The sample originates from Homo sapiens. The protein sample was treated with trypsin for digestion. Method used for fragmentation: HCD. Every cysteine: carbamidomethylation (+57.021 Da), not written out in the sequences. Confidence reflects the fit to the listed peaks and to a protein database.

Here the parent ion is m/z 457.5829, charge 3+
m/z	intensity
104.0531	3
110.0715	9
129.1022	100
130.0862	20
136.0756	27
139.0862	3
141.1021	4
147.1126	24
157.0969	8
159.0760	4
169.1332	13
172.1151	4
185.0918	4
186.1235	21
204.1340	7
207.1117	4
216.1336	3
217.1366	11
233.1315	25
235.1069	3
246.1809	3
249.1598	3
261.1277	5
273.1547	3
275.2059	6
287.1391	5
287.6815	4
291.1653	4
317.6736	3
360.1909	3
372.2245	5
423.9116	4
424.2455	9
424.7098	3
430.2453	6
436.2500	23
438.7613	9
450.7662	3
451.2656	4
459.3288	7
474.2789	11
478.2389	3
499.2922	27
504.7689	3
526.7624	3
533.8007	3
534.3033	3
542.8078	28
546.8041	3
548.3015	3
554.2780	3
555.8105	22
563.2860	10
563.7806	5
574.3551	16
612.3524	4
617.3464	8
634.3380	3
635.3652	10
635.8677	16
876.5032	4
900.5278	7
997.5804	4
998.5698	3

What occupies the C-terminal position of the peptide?
Lysine, symbol K.

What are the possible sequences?
- M[+15.9949]IYASSKDAIKK (prob. 99%)

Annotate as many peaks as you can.
y1-H2O+ (129.10), Y immonium (136.08), a2+ (233.13), y1+ (147.11), p-CH4SO+++ (436.25), y10++ (555.81), y1-NH3+ (130.09), y5+ (574.36), y9++ (474.28), y8++ (438.76), y4+ (459.33), y8-NH3++ (430.25), y2+ (275.21), b2+ (261.13), y11++ (612.35), y5++ (287.68), M immonium (104.05), y10-H2O++ (546.80), b3-CH4SO+ (360.19)
Probably mixed in: VGKSPPVRGSLSGK (3+, m/z 456.94): b2+ (157.10), y2+ (204.13), y3+ (291.17), b4+ (372.22), y6+ (548.30), y9+ (900.53), y10+ (997.58)